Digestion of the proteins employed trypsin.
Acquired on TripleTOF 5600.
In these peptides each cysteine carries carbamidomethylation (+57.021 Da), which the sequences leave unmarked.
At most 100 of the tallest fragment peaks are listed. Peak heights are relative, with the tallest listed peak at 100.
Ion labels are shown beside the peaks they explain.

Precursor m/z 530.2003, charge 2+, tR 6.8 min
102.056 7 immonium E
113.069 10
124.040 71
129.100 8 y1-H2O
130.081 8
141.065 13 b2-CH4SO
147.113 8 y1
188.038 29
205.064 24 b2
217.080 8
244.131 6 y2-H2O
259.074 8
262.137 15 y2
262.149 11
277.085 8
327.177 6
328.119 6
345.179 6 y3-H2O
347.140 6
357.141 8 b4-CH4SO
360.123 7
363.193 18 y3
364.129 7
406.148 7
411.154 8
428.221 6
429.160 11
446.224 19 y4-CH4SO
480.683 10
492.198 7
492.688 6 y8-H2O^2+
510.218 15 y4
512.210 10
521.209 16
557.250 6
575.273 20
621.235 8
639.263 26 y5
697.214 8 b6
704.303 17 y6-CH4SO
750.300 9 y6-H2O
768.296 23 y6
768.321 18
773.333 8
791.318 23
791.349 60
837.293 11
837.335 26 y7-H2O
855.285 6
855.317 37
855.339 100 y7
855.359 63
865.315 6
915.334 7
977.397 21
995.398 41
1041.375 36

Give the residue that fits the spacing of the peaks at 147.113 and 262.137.
The spacing of 115.024 matches aspartate (D), whose residue mass is 115.027.

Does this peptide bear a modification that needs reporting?
Yes, modified as follows: oxidation on M2 and oxidation on M6.

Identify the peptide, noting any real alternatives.
#1 GM[+15.9949]SEEM[+15.9949]TDK (0.99)